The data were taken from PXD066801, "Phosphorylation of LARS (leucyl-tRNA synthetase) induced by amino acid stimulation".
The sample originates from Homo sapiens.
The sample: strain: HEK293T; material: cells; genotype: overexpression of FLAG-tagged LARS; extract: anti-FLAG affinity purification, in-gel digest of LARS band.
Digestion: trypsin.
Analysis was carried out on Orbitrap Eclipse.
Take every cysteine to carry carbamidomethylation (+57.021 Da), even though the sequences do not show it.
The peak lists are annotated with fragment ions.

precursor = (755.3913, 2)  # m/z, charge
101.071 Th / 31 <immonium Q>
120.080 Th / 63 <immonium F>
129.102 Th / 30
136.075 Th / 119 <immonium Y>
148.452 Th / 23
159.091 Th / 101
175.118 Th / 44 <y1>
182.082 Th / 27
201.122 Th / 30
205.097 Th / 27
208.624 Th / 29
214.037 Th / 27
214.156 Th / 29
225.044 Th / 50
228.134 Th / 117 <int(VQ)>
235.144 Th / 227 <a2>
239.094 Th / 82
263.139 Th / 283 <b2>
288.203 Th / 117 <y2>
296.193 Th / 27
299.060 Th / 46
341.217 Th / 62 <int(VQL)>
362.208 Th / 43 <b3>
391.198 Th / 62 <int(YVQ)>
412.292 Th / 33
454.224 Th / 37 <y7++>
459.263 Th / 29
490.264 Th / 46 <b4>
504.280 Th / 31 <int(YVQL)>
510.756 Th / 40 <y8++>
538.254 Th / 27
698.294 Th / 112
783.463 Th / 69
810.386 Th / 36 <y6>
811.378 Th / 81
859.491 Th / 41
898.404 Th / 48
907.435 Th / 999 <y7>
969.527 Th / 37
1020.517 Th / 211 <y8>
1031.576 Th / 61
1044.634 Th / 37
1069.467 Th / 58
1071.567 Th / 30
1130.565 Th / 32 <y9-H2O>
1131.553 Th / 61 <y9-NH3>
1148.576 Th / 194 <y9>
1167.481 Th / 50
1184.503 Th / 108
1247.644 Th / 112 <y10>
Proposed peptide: VYVQLPFMEDLR
Assignment confidence: very strong
Lower-ranked matches: none found
Mods: none; Chemical formula: C70H108N16O19S; Mass error: -1.1 ppm; Bonds covered: 7 of 11; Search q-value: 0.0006; Source protein: X-ray repair cross-complementing protein 5 (XRCC5, P13010); Location: 420-431; Organism: Homo sapiens; Observed mass: 1508.768 Da; Cleavage: one end was not made by the enzyme; Order taken from the database: V1-Y2, F7-D10